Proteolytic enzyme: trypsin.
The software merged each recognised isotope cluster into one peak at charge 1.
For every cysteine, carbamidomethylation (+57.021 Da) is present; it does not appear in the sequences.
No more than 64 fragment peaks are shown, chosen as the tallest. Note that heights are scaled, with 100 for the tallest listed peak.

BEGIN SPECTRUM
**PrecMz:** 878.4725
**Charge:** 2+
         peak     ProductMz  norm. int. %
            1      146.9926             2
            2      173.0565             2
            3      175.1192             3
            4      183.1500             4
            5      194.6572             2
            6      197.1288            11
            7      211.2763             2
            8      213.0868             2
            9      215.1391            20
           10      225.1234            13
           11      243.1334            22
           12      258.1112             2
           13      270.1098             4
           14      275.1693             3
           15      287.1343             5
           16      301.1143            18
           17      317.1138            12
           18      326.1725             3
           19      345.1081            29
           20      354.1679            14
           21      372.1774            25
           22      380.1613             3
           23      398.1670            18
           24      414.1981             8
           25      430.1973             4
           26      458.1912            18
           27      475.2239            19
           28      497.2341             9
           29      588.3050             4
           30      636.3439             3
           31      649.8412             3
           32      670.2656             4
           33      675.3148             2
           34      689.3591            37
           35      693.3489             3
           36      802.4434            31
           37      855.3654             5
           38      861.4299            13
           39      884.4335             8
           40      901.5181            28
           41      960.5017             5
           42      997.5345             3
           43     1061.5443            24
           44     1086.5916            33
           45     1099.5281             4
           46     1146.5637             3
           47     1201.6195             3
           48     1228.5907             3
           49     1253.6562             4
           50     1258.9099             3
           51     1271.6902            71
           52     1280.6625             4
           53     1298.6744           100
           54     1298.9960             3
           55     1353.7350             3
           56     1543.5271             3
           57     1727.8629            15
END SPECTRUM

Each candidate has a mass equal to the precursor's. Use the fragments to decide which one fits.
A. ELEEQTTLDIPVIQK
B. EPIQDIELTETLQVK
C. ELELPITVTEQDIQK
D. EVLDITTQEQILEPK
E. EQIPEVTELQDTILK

The peptide is ELELPITVTEQDIQK (C). b and y ion matches: 3 for A, 0 for B, 9 for C, 0 for D and 1 for E.

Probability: 0.99
Fragment matches:
| m/z | ion |
|---|---|
| 215.1391 | a2 |
| 225.1234 | b2-H2O |
| 243.1334 | b2 |
| 275.1693 | y2 |
| 354.1679 | b3-H2O |
| 372.1774 | b3 |
| 636.3439 | y11^2+ |
| 861.4299 | y7 |
| 960.5017 | y8 |
| 1061.5443 | y9 |
| 1253.6562 | b11 |
| 1271.6902 | y11 |